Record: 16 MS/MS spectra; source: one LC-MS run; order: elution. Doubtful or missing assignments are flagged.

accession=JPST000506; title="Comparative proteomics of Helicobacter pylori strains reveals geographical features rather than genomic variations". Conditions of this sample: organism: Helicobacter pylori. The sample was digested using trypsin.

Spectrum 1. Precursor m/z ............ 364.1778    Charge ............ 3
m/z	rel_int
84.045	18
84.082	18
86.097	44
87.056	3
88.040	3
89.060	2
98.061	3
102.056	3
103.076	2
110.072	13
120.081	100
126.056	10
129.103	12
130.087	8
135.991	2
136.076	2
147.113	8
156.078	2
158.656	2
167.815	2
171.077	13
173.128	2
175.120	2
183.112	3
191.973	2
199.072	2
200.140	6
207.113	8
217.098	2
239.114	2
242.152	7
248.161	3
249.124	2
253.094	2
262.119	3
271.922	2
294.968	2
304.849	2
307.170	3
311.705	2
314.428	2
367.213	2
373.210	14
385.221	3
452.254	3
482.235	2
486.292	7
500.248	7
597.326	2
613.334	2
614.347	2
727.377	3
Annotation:
* 147.113 = y1
* 248.161 = y2
* 385.221 = y3
* 500.248 = y4
* 613.334 = y5
* 307.170 = y5++
* 727.377 = y6
* 129.103 = y1-H2O
* 130.087 = y1-NH3
* 367.213 = y3-H2O
* 482.235 = y4-H2O
* 199.072 = b2-H2O
* 102.056 = a1
* 239.114 = internal-HT
* 253.094 = internal-DH
* 262.119 = internal-FN
* 84.045 = imm. E-H2O
* 84.082 = imm. K-NH3
* 86.097 = imm. L/I
* 87.056 = imm. N
* 88.040 = imm. D
* 110.072 = imm. H
* 120.081 = imm. F
Top candidate: ESFNLDHTK (95%)
Share of listed intensity explained: 70% | Source protein: S-ribosylhomocysteine lyase (luxS, O24931) | Protein positions: 9-17 | Order taken from the database: E1-F3

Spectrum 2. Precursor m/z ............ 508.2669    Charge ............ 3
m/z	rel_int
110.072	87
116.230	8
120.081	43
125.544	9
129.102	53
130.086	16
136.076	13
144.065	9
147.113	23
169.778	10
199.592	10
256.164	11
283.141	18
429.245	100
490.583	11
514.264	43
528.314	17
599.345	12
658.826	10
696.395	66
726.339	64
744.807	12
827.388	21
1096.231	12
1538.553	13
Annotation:
* 147.113 = y1
* 429.245 = y4
* 528.314 = y5
* 599.345 = y6
* 696.395 = y7
* 514.264 = b4
* 726.339 = b6
* 827.388 = b7
* 129.102 = y1-H2O
* 130.086 = y1-NH3
* 283.141 = internal-PGQ
Top candidate: LRDEPDTPAVPGQK (99%)
Share of listed intensity explained: 63% | Order taken from the database: L1-E4, P5-D6, P11-Q13

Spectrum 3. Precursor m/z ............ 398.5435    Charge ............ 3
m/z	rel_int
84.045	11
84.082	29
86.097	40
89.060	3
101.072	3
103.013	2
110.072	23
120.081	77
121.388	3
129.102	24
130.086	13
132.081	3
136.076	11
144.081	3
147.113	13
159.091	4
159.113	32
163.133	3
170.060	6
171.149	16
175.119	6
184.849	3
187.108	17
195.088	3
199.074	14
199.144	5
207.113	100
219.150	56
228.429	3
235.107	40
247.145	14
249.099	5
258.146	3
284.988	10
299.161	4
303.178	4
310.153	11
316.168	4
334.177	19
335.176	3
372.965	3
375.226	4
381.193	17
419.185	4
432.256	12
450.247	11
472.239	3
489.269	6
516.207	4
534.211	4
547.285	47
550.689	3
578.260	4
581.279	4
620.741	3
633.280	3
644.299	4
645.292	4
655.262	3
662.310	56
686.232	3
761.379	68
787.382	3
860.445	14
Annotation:
* 147.113 = y1
* 432.256 = y3
* 547.285 = y4
* 662.310 = y5
* 761.379 = y6
* 381.193 = y6++
* 860.445 = y7
* 187.108 = b2
* 334.177 = b3
* 129.102 = y1-H2O
* 130.086 = y1-NH3
* 258.146 = y2-H2O
* 644.299 = y5-H2O
* 316.168 = b3-H2O
* 159.113 = a2
* 171.149 = internal-VV-CO
* 199.144 = internal-VV
* 207.113 = internal-SF-CO
* 219.150 = internal-FV-CO
* 235.107 = internal-SF
* 247.145 = internal-FV
* 516.207 = internal-N(deam)DRE
* 84.045 = imm. E-H2O
* 84.082 = imm. K-NH3
* 120.081 = imm. F
Top candidate: VSFVVN(deam)DREK (99%)
Share of listed intensity explained: 75% | Order taken from the database: V1-S2, R8-E9

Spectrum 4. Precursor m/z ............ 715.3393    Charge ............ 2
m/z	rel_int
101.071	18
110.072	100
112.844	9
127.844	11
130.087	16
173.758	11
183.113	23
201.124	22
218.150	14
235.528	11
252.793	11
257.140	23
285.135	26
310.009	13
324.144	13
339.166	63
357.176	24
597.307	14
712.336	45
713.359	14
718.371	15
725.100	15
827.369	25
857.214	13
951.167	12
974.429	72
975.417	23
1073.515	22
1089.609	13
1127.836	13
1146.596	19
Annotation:
* 597.307 = y5
* 712.336 = y6
* 827.369 = y7
* 974.429 = y8
* 1073.515 = y9
* 357.176 = b3
* 339.166 = b3-H2O
* 201.124 = a2
* 101.071 = imm. Q
* 110.072 = imm. H
Top candidate: EVQVFDN(deam)GHEVR (90%)
Share of listed intensity explained: 56% | Order taken from the database: E1-Q3, G8-R12

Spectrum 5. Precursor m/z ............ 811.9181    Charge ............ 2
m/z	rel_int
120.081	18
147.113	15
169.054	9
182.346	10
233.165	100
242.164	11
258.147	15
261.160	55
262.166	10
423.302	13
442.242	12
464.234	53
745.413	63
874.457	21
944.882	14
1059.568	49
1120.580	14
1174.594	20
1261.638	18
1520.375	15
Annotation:
* 147.113 = y1
* 464.234 = y4
* 745.413 = y7
* 874.457 = y8
* 1059.568 = y10
* 1174.594 = y11
* 1261.638 = y12
* 261.160 = b2
* 258.147 = y2-H2O
* 233.165 = a2
* 120.081 = imm. F
Top candidate: IFTSN(deam)GKEPAISTEK (85%)
Share of listed intensity explained: 80% | Order taken from the database: I1-F2, G6-K7, P9-I11, S12-E14

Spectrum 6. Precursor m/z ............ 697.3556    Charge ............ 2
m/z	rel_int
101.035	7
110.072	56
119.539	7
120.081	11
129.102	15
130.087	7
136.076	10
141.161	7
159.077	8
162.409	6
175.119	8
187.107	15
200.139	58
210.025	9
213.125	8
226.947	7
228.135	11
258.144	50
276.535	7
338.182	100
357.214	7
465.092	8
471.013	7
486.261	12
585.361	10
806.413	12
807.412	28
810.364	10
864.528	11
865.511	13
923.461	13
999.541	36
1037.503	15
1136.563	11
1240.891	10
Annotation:
* 175.119 = y1
* 338.182 = y2
* 923.461 = y7
* 1037.503 = y8
* 1136.563 = y9
* 159.077 = b2
* 258.144 = b3
* 357.214 = b4
* 136.076 = imm. Y
Top candidate: TGVVNIQQTN(deam)YR (95%)
Share of listed intensity explained: 36% | Order taken from the database: T1-G2, I6-N10

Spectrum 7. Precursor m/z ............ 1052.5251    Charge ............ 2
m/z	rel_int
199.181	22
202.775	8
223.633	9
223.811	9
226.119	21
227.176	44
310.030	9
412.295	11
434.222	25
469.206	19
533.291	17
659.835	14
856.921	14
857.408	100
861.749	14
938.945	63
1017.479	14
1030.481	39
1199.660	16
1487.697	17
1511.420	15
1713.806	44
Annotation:
* 434.222 = y4
* 533.291 = y5
* 1030.481 = y10
* 1487.697 = y14
* 1713.806 = y16
* 857.408 = y16++
* 938.945 = y17++
* 227.176 = b2
* 199.181 = a2
Top candidate: IIYPQ(deam)NETISSHADVSAEK selected as M+1 (50%); alternatively IIYPQNETISSHADVSAEK selected as M+2 (25%); alternatively IIYPQN(deam)ETISSHADVSAEK selected as M+1 (15%)

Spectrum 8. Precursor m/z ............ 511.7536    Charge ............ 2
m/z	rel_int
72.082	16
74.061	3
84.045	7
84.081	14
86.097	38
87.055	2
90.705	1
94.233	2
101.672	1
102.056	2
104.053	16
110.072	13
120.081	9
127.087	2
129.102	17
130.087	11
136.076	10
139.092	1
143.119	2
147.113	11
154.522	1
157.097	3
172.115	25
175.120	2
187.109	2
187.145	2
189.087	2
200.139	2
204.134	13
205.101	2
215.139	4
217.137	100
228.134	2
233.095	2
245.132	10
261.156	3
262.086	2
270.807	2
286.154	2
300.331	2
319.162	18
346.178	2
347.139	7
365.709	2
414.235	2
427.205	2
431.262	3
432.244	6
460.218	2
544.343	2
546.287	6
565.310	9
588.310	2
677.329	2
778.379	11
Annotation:
* 147.113 = y1
* 204.134 = y2
* 319.162 = y3
* 432.244 = y4
* 546.287 = y5
* 677.329 = y6
* 778.379 = y7
* 245.132 = b2
* 346.178 = b3
* 129.102 = y1-H2O
* 130.087 = y1-NH3
* 187.109 = y2-NH3
* 414.235 = y4-H2O
* 217.137 = a2
* 187.145 = internal-IT-CO
* 200.139 = internal-NI-CO
* 205.101 = internal-TM-CO
* 215.139 = internal-IT
* 228.134 = internal-NI
* 233.095 = internal-TM
* 347.139 = internal-TMN
* 74.061 = imm. T
* 84.081 = imm. K-NH3
* 86.097 = imm. L/I
* 87.055 = imm. N
* 104.053 = imm. M
Top candidate: MITMNIN(deam)GK (99%)
Share of listed intensity explained: 70% | Order taken from the database: M1-I2

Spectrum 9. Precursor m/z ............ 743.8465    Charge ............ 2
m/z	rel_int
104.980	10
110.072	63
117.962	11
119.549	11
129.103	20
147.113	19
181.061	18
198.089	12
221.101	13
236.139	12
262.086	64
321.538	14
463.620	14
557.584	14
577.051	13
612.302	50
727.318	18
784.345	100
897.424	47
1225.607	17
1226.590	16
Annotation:
* 147.113 = y1
* 612.302 = y6
* 727.318 = y7
* 784.345 = y8
* 897.424 = y9
* 1225.607 = y13
* 262.086 = b2
* 129.103 = y1-H2O
* 198.089 = b2-CH4SO
Top candidate: NM(ox)GSALIGN(deam)GFSSSK (90%)
Share of listed intensity explained: 62% | Order taken from the database: N1-M2, G3-L6, G10-S14

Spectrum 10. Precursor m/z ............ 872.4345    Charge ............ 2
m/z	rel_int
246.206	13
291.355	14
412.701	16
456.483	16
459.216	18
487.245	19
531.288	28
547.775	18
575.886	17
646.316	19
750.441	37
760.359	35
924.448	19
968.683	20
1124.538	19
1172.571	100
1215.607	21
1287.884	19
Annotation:
* 531.288 = y4
* 646.316 = y5
* 760.359 = y6
* 1172.571 = y10
* 459.216 = b5
Top candidate: TSAQAINQAVNN(deam)LNER (80%); alternatively TSAQAINQAVNNLN(deam)ER (5%)

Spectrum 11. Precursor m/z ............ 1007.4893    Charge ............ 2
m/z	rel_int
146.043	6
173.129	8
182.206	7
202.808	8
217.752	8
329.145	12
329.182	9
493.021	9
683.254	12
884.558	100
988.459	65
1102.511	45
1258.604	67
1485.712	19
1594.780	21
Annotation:
* 988.459 = y9
* 1102.511 = y10
* 1258.604 = y12
* 1485.712 = y14
* 329.182 = b3
* 173.129 = a2
* 329.145 = internal-QEA
Top candidate: SIQEANIGVNPNN(deam)DGETIK (40%); alternatively SIQEANIGVNPN(deam)NDGETIK (40%)
Source protein: Ribosome-recycling factor (frr, P56398) | Protein positions: 81-99

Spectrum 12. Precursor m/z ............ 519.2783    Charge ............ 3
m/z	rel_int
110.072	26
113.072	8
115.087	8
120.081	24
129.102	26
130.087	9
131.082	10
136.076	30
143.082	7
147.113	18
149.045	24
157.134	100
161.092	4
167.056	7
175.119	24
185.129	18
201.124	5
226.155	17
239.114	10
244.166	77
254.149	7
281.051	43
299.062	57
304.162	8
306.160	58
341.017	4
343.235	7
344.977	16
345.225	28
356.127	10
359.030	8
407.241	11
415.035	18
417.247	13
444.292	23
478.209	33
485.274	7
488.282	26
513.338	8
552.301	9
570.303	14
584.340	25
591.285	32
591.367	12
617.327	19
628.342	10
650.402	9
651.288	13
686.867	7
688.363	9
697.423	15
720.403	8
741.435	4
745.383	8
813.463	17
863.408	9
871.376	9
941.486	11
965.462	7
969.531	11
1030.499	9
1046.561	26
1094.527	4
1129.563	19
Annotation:
* 175.119 = y1
* 345.225 = y3
* 444.292 = y4
* 591.367 = y5
* 720.403 = y6
* 1046.561 = y9
* 304.162 = b6++
* 965.462 = b9
* 254.149 = b3-H2O
* 1094.527 = b10-H2O
* 131.082 = a2
* 244.166 = a3
* 417.247 = internal-FVGL
* 110.072 = imm. H
* 120.081 = imm. F
Top candidate: GTLTHPTQQ(deam)FVGLR (95%)
Share of listed intensity explained: 26% | Order taken from the database: G1-H5, T7-Q8, G12-L13

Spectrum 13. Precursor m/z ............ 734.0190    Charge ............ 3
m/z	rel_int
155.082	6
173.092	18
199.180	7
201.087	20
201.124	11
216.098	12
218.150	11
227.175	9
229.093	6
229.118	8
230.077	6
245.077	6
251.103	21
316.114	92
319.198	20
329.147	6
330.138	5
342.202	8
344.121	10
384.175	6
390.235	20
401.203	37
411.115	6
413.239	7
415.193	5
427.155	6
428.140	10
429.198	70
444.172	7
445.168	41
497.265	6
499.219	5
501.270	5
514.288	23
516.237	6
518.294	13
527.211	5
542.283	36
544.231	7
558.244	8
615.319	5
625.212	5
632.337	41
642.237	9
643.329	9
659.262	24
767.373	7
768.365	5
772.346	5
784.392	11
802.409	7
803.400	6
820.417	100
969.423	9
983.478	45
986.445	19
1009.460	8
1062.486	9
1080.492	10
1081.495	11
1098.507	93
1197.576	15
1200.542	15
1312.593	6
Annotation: no ion series assigned
Top candidate: no reliable match

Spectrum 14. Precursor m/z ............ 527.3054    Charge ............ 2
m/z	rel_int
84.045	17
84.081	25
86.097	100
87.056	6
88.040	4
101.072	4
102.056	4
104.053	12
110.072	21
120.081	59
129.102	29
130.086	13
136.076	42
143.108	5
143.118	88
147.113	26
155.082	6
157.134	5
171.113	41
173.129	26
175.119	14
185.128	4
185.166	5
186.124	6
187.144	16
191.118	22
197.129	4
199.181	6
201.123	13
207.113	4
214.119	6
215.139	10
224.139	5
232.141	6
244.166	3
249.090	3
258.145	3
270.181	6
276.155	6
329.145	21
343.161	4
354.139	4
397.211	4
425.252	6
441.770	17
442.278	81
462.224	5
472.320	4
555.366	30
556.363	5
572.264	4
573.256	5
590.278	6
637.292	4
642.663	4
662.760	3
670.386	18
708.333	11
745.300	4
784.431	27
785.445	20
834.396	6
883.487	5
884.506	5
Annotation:
* 175.119 = y1
* 232.141 = y2
* 442.278 = y4
* 555.366 = y5
* 670.386 = y6
* 784.431 = y7
* 171.113 = b2
* 270.181 = b3
* 425.252 = y4-NH3
* 143.118 = a2
* 186.124 = internal-VN-CO
* 214.119 = internal-VN
* 329.145 = internal-VND
* 343.161 = internal-NDL
* 86.097 = imm. L/I
* 87.056 = imm. N
* 88.040 = imm. D
Top candidate: AVVNDLPLGR (99%)
Share of listed intensity explained: 48% | Source protein: 26 kDa antigen (F7218_02555, Q93SI8) | Protein positions: 138-147 | Order taken from the database: A1-V2, P7-L8

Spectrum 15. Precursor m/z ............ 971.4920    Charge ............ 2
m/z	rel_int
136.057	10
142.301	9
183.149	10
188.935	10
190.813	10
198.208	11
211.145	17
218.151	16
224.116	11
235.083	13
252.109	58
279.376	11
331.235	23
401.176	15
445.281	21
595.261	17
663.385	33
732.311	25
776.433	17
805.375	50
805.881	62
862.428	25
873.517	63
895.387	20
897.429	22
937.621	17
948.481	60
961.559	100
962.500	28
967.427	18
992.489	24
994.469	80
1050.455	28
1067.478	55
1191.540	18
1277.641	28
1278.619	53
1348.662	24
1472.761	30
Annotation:
* 218.151 = y2
* 331.235 = y3
* 445.281 = y4
* 663.385 = y6
* 873.517 = y8
* 401.176 = b3
* 595.261 = b5
* 732.311 = b6
* 895.387 = b7
* 1067.478 = b9
* 1348.662 = b12
* 805.375 = b14++
* 897.429 = b16++
* 1050.455 = b9-NH3
* 805.881 = b14++ M+1
Top candidate: DREHGHYATPIAFNLAK selected as M+2 (99%)
Share of listed intensity explained: 41% | Source protein: Arginine--tRNA ligase (argS, P56128) | Protein positions: 24-40 | Order taken from the database: D1-E3, H4-G5, A8-T9, P10-I11

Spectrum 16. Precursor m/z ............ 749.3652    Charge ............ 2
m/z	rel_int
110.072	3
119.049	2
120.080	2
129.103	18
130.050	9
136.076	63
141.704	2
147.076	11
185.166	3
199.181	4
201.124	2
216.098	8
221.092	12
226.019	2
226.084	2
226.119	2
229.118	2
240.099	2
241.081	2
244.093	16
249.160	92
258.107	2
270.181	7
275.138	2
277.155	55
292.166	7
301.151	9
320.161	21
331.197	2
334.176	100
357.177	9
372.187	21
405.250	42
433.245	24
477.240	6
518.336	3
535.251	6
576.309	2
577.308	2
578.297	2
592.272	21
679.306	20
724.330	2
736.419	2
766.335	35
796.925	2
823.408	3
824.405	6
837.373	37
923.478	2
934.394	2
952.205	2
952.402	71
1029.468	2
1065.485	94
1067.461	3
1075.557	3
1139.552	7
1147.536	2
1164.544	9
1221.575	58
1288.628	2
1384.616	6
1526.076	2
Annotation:
* 301.151 = y3
* 372.187 = y4
* 535.251 = y5
* 592.272 = y6
* 679.306 = y7
* 766.335 = y8
* 837.373 = y9
* 952.402 = y10
* 1065.485 = y11
* 1164.544 = y12
* 1221.575 = y13
* 277.155 = b2
* 334.176 = b3
* 433.245 = b4
* 129.103 = y1-H2O
* 934.394 = y10-H2O
* 1147.536 = y12-NH3
* 249.160 = a2
* 405.250 = a4
* 201.124 = internal-ID-CO
* 221.092 = internal-YG
* 226.084 = internal-AN(-nh3)G
* 229.118 = internal-ID
* 270.181 = internal-GVI
* 320.161 = internal-YGV
* 136.076 = imm. Y
Top candidate: IYGVIDASSGYAN(-nh3)GK (70%)